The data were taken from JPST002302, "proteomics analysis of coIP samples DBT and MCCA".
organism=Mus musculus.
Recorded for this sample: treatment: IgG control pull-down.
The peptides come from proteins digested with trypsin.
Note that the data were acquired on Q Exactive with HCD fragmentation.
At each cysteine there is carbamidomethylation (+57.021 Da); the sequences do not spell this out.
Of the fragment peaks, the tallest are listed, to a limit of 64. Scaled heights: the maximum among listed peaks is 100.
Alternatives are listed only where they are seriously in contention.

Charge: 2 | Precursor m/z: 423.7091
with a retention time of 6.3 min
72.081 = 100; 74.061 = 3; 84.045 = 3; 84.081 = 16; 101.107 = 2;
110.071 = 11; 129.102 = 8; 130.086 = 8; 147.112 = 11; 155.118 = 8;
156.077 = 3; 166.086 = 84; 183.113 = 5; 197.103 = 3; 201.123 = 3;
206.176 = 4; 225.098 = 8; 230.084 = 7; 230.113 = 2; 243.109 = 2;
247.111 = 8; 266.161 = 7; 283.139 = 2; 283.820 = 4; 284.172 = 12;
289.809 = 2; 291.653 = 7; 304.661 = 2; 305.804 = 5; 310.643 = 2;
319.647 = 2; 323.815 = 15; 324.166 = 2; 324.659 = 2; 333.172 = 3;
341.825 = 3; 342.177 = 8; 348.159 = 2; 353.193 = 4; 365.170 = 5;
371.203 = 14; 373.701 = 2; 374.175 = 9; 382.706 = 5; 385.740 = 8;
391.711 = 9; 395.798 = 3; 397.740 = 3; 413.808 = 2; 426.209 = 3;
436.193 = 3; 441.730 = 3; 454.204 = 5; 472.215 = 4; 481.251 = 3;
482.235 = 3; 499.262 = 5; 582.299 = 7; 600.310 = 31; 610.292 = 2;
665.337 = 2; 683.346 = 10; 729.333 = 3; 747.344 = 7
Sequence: VM(+15.99)TQSHK
Est. probability: 0.99
Formula: C34H59N11O12S
Monoisotopic mass: 845.4065 Da
Mass error: -3.4 ppm
Backbone bonds with an ion: 6 of 6
Cleavage: one end was not made by the enzyme
Matched peaks: 72.081 = V immonium | 600.310 = y5 | 84.081 = K-17 immonium | 371.203 = y3 | 284.172 = y2 | 110.071 = H immonium | 147.112 = y1 | 683.346 = y6-64 | 391.711 = p-64^2 | 374.175 = y6^2 | 247.111 = b2 | 225.098 = int. SH | 129.102 = y1-18 | 130.086 = y1-17 | 342.177 = y6-64^2 | 291.653 = y5-18^2 | 266.161 = y2-18 | 747.344 = y6 | 582.299 = y5-18 | 183.113 = b2-64 | 499.262 = y4 | 454.204 = int. TQSH | 365.170 = y6-18^2 | 353.193 = y3-18 | 74.061 = T immonium | 84.045 = Q-17 immonium | 481.251 = y4-18 | 482.235 = y4-17 | 197.103 = int. SH-28 | 729.333 = y6-18 | 101.107 = K immonium | 230.113 = int. TQ | 348.159 = b3